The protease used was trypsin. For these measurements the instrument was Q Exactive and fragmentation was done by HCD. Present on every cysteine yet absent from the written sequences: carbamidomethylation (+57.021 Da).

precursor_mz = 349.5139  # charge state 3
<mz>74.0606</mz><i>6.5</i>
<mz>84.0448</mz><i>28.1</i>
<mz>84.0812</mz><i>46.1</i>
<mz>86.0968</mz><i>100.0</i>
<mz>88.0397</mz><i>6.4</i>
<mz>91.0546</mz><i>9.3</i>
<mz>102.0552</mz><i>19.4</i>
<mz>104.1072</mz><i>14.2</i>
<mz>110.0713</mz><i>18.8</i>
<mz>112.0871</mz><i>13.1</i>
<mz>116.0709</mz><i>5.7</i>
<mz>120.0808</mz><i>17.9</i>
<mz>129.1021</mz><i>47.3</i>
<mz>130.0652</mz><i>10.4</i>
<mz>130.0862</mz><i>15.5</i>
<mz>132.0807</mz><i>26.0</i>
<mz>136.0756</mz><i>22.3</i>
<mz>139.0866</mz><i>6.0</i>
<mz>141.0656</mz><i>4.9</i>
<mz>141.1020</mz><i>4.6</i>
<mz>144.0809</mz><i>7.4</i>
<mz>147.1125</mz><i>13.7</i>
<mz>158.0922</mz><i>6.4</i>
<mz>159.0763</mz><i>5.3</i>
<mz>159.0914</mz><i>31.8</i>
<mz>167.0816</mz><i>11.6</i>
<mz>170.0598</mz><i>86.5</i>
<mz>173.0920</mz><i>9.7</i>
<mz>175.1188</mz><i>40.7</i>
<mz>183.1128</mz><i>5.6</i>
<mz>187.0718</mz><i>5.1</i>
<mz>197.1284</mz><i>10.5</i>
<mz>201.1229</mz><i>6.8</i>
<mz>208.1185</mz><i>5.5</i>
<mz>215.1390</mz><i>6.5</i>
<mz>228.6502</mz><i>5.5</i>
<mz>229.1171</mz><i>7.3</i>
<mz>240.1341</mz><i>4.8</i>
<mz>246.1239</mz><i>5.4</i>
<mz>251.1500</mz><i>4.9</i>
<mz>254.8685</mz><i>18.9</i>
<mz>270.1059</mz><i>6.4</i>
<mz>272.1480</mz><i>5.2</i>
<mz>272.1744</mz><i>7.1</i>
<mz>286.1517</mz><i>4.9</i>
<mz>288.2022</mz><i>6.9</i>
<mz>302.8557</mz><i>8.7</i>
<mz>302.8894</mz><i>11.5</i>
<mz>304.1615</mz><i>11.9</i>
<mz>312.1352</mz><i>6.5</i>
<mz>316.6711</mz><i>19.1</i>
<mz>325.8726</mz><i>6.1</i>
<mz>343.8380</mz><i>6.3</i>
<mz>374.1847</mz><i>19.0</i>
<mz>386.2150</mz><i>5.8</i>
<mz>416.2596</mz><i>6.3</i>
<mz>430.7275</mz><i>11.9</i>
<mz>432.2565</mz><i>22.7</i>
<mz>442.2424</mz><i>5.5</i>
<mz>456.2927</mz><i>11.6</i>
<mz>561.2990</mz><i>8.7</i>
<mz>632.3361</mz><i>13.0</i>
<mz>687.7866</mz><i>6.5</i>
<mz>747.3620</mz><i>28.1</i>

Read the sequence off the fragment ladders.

Precursor at m/z 349.5139 and 3+, hence neutral mass 1045.520 Da.

y-ion series, C-terminus onward, starting at 19.018 (water plus a proton):
y1 175.1188: +156.1010 = R
y2 304.1615: +129.0427 = E
y3 432.2565: +128.0950 = K
y4 561.2990: +129.0425 = E
y5 632.3361: +71.0371 = A
y6 747.3620: +115.0259 = D
MH+ exceeds the last y ion by 299.17, corresponding to a gap consistent with L/I + W

Together the steps give <gap 299.17>DAEKER, with each open stretch written as its mass.

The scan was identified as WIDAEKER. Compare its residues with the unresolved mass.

299.17 Da is WI, whose residues add up to 299.163.
Whole peptide: calculated 1045.519 Da, measured 1045.520.

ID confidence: 99%
Assigned peaks:
imm(E-H2O) 84.04
imm(K-NH3) 84.08
imm(L/I) 86.10
imm(D) 88.04
imm(E) 102.06
imm(R-NH3) 112.09
y1-NH3+ 158.09
imm(W) 159.09
y1+ 175.12
y3-NH3++ 208.12
y4-H2O++ 272.15
a2+ 272.17
y2-H2O+ 286.15
y2+ 304.16
y5++ 316.67
precursor-NH3+++ 343.84
y6++ 374.18
y7++ 430.73
y3+ 432.26
y4+ 561.30
y5+ 632.34
y6+ 747.36